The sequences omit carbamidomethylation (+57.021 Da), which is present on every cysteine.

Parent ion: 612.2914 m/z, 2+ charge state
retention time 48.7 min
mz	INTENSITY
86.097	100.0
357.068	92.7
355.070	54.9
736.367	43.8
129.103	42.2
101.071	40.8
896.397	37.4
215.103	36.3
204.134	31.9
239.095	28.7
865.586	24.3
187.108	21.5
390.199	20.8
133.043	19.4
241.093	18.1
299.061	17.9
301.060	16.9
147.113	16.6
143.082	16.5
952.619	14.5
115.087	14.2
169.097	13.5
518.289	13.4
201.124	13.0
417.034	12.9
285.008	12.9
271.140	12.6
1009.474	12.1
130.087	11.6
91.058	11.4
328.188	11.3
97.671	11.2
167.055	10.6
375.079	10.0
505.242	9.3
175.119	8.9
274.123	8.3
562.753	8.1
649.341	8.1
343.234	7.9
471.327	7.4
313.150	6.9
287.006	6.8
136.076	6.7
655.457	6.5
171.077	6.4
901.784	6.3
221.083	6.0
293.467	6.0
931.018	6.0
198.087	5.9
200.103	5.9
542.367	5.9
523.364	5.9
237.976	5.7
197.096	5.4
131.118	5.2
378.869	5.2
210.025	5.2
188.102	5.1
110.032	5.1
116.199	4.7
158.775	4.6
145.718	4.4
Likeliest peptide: VDLCSMKGEGK (99%)
Formula: C49H86N14O18S2 | Monoisotopic mass: 1222.5686 Da | Mass error: -0.3 ppm | Share of listed intensity explained: 43% | Cleavages seen: 9 of 10 | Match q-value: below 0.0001 | Observed mass: 1222.568 Da | Residues whose order the peaks leave open: G8-E9
Peaks accounted for: 86.097 immonium L/I | 736.367 y7 | 129.103 y1-H2O | 896.397 y8 | 215.103 b2 | 204.134 y2 | 187.108 a2 | 390.199 y4 | 133.043 immonium C(cam) | 147.113 y1 | 518.289 y5 | 1009.474 y9 | 130.087 y1-NH3 | 328.188 b3 | 505.242 y9^2 | 562.753 y10^2 | 649.341 y6 | 197.096 b2-H2O

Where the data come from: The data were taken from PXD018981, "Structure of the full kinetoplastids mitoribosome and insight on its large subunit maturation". Organisms in this study: Leishmania tarentolae and Trypanosoma cruzi cruzi. Cryo-EM study of mitoribosomes purified from the kinetoplastid parasites Leishmania tarentolae and Trypanosoma cruzi. Proteomics of the purified mitoribosome samples identifies their protein composition. The two species are analysed separately, without a treatment comparison. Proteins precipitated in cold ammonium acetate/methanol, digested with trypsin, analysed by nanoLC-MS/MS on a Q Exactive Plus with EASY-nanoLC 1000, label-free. The protein sample was treated with trypsin for digestion.